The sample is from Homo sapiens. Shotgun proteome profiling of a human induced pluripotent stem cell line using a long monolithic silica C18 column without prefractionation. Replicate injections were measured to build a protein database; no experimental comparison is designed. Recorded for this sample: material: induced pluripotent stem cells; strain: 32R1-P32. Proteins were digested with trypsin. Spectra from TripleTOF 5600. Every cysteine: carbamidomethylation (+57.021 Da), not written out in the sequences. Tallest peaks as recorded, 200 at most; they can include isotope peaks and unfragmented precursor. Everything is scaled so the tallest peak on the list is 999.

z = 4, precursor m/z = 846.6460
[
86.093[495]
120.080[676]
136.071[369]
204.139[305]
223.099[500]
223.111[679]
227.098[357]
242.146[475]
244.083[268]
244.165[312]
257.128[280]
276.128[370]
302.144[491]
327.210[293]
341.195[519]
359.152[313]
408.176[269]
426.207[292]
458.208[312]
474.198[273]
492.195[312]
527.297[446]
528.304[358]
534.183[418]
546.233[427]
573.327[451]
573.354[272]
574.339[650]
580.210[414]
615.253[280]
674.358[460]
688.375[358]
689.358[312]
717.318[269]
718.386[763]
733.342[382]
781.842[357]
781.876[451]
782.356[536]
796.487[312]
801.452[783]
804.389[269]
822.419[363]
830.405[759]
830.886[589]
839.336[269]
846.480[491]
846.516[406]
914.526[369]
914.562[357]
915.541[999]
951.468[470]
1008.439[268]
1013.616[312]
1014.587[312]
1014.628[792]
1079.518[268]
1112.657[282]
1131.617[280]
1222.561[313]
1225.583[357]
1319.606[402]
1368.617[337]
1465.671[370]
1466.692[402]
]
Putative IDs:
* SYSATIQAFQQIAADEPPPEGCNSFFSVHGK (60%)
* something else (40%)
Precursor neutral mass: 3382.555 Da
What each peak is:
- 120.080: immonium F
- 204.139: y2
- 223.111: a2
- 341.195: y3
- 527.297: y5
- 674.358: y6
- 733.342: y13++
- 781.842: y14++
- 804.389: b8-H2O
- 822.419: b8
- 830.405: y15++
- 951.468: b9-H2O
- 1079.518: b10-H2O
- 1222.561: y11-NH3
- 1225.583: b11
- 1368.617: y12
- 1465.671: y13